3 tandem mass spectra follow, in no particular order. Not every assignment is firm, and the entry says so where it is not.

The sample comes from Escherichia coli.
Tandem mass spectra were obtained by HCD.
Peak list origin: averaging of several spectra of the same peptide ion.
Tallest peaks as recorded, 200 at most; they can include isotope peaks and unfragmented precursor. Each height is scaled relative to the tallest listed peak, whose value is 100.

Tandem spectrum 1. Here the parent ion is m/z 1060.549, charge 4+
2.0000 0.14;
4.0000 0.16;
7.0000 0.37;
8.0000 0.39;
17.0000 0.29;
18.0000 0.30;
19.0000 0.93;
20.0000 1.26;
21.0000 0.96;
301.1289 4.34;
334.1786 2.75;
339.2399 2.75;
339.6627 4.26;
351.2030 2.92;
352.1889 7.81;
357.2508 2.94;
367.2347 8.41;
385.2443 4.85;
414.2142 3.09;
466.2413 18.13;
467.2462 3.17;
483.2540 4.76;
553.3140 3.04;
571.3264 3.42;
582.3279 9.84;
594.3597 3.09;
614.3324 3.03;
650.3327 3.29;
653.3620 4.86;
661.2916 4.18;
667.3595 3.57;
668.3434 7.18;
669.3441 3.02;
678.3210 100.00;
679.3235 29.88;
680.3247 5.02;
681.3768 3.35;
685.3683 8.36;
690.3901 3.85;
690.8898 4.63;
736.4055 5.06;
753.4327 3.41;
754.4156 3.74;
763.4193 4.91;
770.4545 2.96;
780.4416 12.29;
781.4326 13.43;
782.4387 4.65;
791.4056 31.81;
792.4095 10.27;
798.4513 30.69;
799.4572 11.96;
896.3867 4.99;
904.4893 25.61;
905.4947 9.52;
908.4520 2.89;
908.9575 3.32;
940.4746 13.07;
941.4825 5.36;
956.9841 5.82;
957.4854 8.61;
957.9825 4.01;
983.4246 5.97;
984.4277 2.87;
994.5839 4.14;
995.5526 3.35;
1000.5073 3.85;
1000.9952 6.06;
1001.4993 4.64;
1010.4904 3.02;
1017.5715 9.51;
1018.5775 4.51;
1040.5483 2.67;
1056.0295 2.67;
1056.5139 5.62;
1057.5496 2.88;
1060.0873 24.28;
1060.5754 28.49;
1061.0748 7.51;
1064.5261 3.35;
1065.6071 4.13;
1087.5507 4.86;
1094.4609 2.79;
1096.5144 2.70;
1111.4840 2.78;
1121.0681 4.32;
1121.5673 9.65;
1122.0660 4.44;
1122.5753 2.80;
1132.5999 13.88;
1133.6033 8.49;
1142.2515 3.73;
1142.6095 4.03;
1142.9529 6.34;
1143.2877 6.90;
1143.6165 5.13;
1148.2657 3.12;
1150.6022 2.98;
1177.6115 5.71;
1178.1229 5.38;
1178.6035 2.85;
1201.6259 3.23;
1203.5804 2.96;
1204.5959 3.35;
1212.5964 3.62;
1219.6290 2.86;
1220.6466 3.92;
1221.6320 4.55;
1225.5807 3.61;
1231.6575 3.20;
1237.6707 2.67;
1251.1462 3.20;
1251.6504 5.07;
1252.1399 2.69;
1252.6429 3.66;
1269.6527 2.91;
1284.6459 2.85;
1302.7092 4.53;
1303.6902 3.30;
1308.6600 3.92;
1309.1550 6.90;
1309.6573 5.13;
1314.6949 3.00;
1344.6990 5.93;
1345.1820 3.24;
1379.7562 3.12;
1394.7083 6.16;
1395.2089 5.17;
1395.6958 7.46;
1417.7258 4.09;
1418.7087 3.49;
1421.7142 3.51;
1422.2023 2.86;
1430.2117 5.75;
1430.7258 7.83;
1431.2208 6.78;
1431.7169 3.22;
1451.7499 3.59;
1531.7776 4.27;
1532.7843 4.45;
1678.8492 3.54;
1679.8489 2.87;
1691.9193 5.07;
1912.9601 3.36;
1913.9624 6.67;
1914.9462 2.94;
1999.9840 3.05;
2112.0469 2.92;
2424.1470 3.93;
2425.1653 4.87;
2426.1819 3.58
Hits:
1) LATVWNIPVATN[+0.9840]VATADFIIQSPHFNDAVDILIPDYQR (confident, 99%)
Backbone bonds with an ion: 27 of 37
Marked peaks:
| m/z | ion |
|---|---|
| 301.1289 | int(WN) |
| 339.6627 | y5++ |
| 357.2508 | a4+ |
| 367.2347 | b4-H2O+ |
| 385.2443 | b4+ |
| 414.2142 | int(WNI) |
| 466.2413 | y3+ |
| 467.2462 | y3+ isotope |
| 553.3140 | b5-H2O+ |
| 571.3264 | b5+ |
| 661.2916 | y5-NH3+ |
| 668.3434 | b6-NH3+ |
| 669.3441 | b6-NH3+ isotope |
| 678.3210 | y5+ |
| 679.3235 | y5+ isotope |
| 680.3247 | y5+ 2nd isotope |
| 685.3683 | b6+ |
| 770.4545 | a7+ |
| 780.4416 | b7-H2O+ |
| 781.4326 | b7-NH3+ |
| 782.4387 | b7-NH3+ isotope |
| 791.4056 | y6+ |
| 792.4095 | y6+ isotope |
| 798.4513 | b7+ |
| 799.4572 | b7+ isotope |
| 904.4893 | y7+ |
| 905.4947 | y7+ isotope |
| 908.4520 | y15++ |
| 908.9575 | y15++ isotope |
| 956.9841 | y16++ |
| 957.4854 | y16++ isotope |
| 957.9825 | y16++ 2nd isotope |
| 994.5839 | b9+ |
| 1000.5073 | y17++ |
| 1000.9952 | y17++ isotope |
| 1001.4993 | y17++ 2nd isotope |
| 1017.5715 | y8+ |
| 1018.5775 | y8+ isotope |
| 1064.5261 | y18++ |
| 1065.6071 | b10+ |
| 1121.0681 | y19++ |
| 1121.5673 | y19++ isotope |
| 1122.0660 | y19++ 2nd isotope |
| 1122.5753 | y19++ 3rd isotope |
| 1132.5999 | y9+ |
| 1133.6033 | y9+ isotope |
| 1177.6115 | y20++ |
| 1178.1229 | y20++ isotope |
| 1231.6575 | y10+ |
| 1251.1462 | y21++ |
| 1251.6504 | y21++ isotope |
| 1252.1399 | y21++ 2nd isotope |
| 1252.6429 | y21++ 3rd isotope |
| 1302.7092 | y11+ |
| 1308.6600 | y22++ |
| 1309.1550 | y22++ isotope |
| 1309.6573 | y22++ 2nd isotope |
| 1394.7083 | y24++ |
| 1395.2089 | y24++ isotope |
| 1395.6958 | y24++ 2nd isotope |
| 1417.7258 | y12+ |
| 1418.7087 | y12+ isotope |
| 1421.7142 | y25-NH3++ |
| 1422.2023 | y25-NH3++ isotope |
| 1430.2117 | y25++ |
| 1430.7258 | y25++ isotope |
| 1431.2208 | y25++ 2nd isotope |
| 1431.7169 | y25++ 3rd isotope |
| 1531.7776 | y13+ |
| 1532.7843 | y13+ isotope |
| 1678.8492 | y14+ |
| 1679.8489 | y14+ isotope |
| 1912.9601 | y16+ |
| 1913.9624 | y16+ isotope |
| 1914.9462 | y16+ 2nd isotope |
| 1999.9840 | y17+ |

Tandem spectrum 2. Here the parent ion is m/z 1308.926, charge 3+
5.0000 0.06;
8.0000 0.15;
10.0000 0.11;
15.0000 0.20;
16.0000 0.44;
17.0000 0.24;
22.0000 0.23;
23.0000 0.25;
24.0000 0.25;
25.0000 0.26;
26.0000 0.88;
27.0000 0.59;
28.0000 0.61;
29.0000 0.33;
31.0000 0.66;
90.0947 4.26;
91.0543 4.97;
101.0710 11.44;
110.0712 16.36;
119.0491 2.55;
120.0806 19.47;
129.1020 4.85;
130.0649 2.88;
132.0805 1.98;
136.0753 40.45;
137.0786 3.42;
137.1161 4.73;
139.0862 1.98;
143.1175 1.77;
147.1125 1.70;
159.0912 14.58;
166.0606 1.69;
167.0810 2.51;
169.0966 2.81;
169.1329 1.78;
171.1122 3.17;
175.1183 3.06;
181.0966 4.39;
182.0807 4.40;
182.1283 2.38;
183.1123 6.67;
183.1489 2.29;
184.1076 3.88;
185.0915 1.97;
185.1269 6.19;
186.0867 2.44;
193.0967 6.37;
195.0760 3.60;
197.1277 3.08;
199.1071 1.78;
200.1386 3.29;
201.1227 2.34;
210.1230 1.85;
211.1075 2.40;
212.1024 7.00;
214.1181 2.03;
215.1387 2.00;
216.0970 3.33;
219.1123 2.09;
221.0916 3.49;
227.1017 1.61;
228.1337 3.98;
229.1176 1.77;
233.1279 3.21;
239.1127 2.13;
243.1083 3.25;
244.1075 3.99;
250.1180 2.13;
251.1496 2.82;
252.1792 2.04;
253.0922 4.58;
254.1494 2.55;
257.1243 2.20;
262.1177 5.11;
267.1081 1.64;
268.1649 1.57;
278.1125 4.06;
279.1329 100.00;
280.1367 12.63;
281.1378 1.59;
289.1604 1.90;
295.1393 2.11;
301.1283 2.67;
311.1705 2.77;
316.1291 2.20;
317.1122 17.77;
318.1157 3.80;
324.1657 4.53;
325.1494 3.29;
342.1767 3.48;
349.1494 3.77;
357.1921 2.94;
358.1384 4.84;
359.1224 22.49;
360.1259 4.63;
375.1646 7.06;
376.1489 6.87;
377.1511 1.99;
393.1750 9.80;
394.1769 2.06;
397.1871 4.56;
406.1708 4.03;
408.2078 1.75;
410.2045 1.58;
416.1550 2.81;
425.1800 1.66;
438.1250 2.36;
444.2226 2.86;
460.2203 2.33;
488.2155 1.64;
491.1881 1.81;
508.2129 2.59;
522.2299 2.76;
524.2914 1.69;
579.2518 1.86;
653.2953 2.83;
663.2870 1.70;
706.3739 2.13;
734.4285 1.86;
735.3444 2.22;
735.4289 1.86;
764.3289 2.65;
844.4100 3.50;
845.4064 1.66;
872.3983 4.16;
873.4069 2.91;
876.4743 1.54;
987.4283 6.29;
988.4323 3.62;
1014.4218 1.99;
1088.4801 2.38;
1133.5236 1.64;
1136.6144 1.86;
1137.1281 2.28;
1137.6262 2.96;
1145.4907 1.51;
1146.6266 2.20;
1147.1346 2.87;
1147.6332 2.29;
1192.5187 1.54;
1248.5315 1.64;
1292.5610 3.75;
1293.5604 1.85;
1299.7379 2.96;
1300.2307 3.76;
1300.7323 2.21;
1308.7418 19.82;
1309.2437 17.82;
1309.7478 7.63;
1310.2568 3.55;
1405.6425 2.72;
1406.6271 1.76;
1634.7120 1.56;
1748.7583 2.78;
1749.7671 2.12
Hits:
1) LGWSQYHDTGFINNN[+0.9840]GPTHENQLGAGAFGGYQVNPY (leaning, 65%)
2) LGWSQYHDTGFIN[+0.9840]NNGPTHENQLGAGAFGGYQVNPY (doubtful, 10%)
3) LGWSQYHDTGFINN[+0.9840]NGPTHENQLGAGAFGGYQVNPY (doubtful, 10%)
4) something unlisted (doubtful, 15%)
Positional isomers that this scan does not fully resolve.
Marked peaks for the first candidate:
| m/z | ion |
|---|---|
| 101.0710 | imm(Q) |
| 110.0712 | imm(H) |
| 120.0806 | imm(F) |
| 136.0753 | imm(Y) |
| 137.0786 | imm(Y) isotope |
| 143.1175 | a2+ |
| 159.0912 | imm(W) |
| 171.1122 | b2+ |
| 181.0966 | int(PT-H2O) |
| 182.0807 | y1+ |
| 184.1076 | int(NP-CO) |
| 186.0867 | int(GAG) |
| 193.0967 | int(GY-CO) |
| 199.1071 | int(PT) |
| 200.1386 | int(IN-CO) |
| 212.1024 | int(NP) |
| 214.1181 | int(VN) |
| 216.0970 | int(SQ) |
| 219.1123 | int(AF) |
| 221.0916 | int(GY) |
| 228.1337 | int(IN) |
| 239.1127 | int(TH) |
| 243.1083 | int(NQ) |
| 244.1075 | int(GW) |
| 253.0922 | int(HD) |
| 257.1243 | int(GAGA) |
| 262.1177 | int(FGG) |
| 267.1081 | int(HE) |
| 278.1125 | int(GGY) |
| 279.1329 | y2+ |
| 280.1367 | y2+ isotope |
| 281.1378 | y2+ 2nd isotope |
| 301.1283 | int(YH) |
| 311.1705 | int(VNP) |
| 342.1767 | int(INN) |
| 349.1494 | int(GYQ) |
| 357.1921 | b3+ |
| 375.1646 | y3-H2O+ |
| 376.1489 | y3-NH3+ |
| 377.1511 | y3-NH3+ isotope |
| 393.1750 | y3+ |
| 394.1769 | y3+ isotope |
| 406.1708 | int(GGYQ) |
| 416.1550 | int(YHD) |
| 425.1800 | int(FGGY) |
| 444.2226 | b4+ |
| 579.2518 | int(PTHEN) |
| 735.3444 | b6+ |
| 844.4100 | a7+ |
| 845.4064 | a7+ isotope |
| 872.3983 | b7+ |
| 873.4069 | b7+ isotope |
| 987.4283 | b8+ |
| 988.4323 | b8+ isotope |
| 1088.4801 | b9+ |
| 1145.4907 | b10+ |
| 1192.5187 | b21++ |
| 1292.5610 | b11+ |
| 1293.5604 | b11+ isotope |
| 1405.6425 | b12+ |
| 1406.6271 | b12+ isotope |
| 1748.7583 | b15+ |
| 1749.7671 | b15+ isotope |

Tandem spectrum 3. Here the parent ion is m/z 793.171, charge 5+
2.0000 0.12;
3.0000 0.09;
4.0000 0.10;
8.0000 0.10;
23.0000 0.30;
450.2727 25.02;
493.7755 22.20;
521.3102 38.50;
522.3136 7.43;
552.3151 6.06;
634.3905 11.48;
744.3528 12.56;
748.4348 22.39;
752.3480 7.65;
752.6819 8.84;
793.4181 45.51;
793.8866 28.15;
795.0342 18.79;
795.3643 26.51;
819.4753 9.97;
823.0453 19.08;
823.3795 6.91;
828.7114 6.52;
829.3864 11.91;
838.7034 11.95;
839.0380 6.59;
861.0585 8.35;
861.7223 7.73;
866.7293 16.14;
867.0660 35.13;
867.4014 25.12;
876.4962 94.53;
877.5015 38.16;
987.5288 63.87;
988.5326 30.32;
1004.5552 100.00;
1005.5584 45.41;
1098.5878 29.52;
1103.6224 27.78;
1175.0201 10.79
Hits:
1) LHHIMLDIHHAC[+57.0215]VEH[+79.9663]GGEGEQTNYVQGANIAGFVK (fairly confident, 90%)
Backbone bonds with an ion: 9 of 34
Marked peaks:
| m/z | ion |
|---|---|
| 450.2727 | y4+ |
| 521.3102 | y5+ |
| 522.3136 | y5+ isotope |
| 552.3151 | y11++ |
| 634.3905 | y6+ |
| 748.4348 | y7+ |
| 819.4753 | y8+ |
| 828.7114 | y23+++ |
| 876.4962 | y9+ |
| 877.5015 | y9+ isotope |
| 987.5288 | y10-NH3+ |
| 988.5326 | y10-NH3+ isotope |
| 1004.5552 | y10+ |
| 1005.5584 | y10+ isotope |
| 1103.6224 | y11+ |